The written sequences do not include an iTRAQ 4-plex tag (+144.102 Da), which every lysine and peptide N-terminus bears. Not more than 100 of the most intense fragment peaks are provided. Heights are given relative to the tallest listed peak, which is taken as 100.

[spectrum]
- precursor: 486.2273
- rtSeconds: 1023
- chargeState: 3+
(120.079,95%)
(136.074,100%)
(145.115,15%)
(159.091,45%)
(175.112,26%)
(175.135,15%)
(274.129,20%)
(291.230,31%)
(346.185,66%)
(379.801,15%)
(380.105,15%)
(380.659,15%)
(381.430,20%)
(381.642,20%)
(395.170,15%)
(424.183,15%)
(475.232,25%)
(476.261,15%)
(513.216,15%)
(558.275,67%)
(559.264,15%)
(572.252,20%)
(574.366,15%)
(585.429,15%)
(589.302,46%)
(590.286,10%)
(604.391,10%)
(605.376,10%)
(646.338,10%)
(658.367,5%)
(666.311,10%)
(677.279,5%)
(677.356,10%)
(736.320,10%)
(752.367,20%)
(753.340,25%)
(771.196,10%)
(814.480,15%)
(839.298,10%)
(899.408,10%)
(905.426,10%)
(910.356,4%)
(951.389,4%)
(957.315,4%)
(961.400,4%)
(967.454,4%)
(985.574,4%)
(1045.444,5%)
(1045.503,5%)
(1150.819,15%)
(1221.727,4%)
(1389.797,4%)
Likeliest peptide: SNPDFYNWNR
Match confidence: almost certain, 99%
Not ruled out: none
Mass error: -3.6 ppm
Explained intensity: 52%
Stretches of unproven order: S1-N2, P3-D4, W8-N9
Peak annotations:
120.079  Imm-F
136.074  Imm-Y
159.091  Imm-W
175.112  y1
346.185  b2
475.232  y3
558.275  b4
572.252  y4-NH3
589.302  y4
752.367  y5
899.408  y6

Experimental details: The material is from Corchorus olitorius. Sample details: run type: fraction series; material: seedling extracellular matrix; extract: CaCl2-extracted cell wall proteins; itraq mix: uninfected control (114), Macrophomina phaseolina infected 24 h (115), 48 h (116), 96 h (117); fraction: SCX fraction 6. Peptides were produced with trypsin as the protease. Analysis was carried out on TripleTOF 6600.